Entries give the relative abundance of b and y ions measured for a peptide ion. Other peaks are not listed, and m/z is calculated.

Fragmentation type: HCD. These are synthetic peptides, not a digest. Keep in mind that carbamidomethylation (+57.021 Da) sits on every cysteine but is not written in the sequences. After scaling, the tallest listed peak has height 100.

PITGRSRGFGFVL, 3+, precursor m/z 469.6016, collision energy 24
• 655.372:10 y(12)++
• 639.350:12 y(6)
• 638.352:100 b(12)++
• 598.830:24 y(11)++
• 588.817:100 b(11)++
• 515.283:5 b(10)++
• 231.170:6 y(2)
• 211.144:2 b(2)
• 132.102:39 y(1)

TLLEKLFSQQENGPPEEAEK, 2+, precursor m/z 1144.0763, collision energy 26
• 1589.708:42 y(14)
• 1488.769:14 b(13)
• 1442.639:77 y(13)
• 1431.748:15 b(12)
• 1317.705:17 b(11)
• 1227.549:32 y(11)
• 1188.662:18 b(10)
• 1099.490:57 y(10)
• 1071.023:16 b(19)++
• 1060.604:41 b(9)
• 1037.010:46 y(18)++
• 980.468:15 y(17)++
• 970.448:55 y(9)
• 932.545:18 b(8)
• 915.947:57 y(16)++
• 856.405:79 y(8)
• 845.513:100 b(7)
• 799.383:83 y(7)
• 702.330:15 y(6)
• 698.445:88 b(6)
• 585.361:13 b(5)
• 476.235:15 y(4)
• 457.266:28 b(4)
• 347.193:46 y(3)
• 328.223:9 b(3)
• 215.139:14 b(2)

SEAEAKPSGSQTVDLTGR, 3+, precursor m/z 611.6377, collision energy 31
• 1217.612:80 y(12)
• 1120.559:8 y(11)
• 1033.527:7 y(10)
• 976.506:4 y(9)
• 944.432:5 b(10)
• 889.474:6 y(8)
• 873.437:1 y(17)++
• 857.400:11 b(9)
• 808.916:59 y(16)++
• 773.397:12 y(15)++
• 750.862:1 b(15)++
• 713.346:2 b(7)
• 708.876:12 y(14)++
• 673.357:18 y(13)++
• 616.294:4 b(6)
• 609.310:27 y(12)++
• 488.199:8 b(5)
• 472.720:1 b(10)++
• 446.272:30 y(4)
• 417.162:8 b(4)
• 333.188:31 y(3)
• 288.119:19 b(3)
• 232.140:11 y(2)
• 217.082:100 b(2)
• 175.119:11 y(1)

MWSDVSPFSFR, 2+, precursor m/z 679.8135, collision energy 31
• 1227.579:8 y(10)
• 1041.500:100 y(9)
• 954.468:20 y(8)
• 839.441:22 y(7)
• 740.373:43 y(6)
• 653.341:25 y(5)
• 619.254:1 b(5)
• 556.288:2 y(4)
• 520.186:6 b(4)
• 409.219:3 y(3)
• 405.159:4 b(3)
• 370.690:1 y(6)++
• 322.187:1 y(2)
• 318.127:28 b(2)
• 175.119:3 y(1)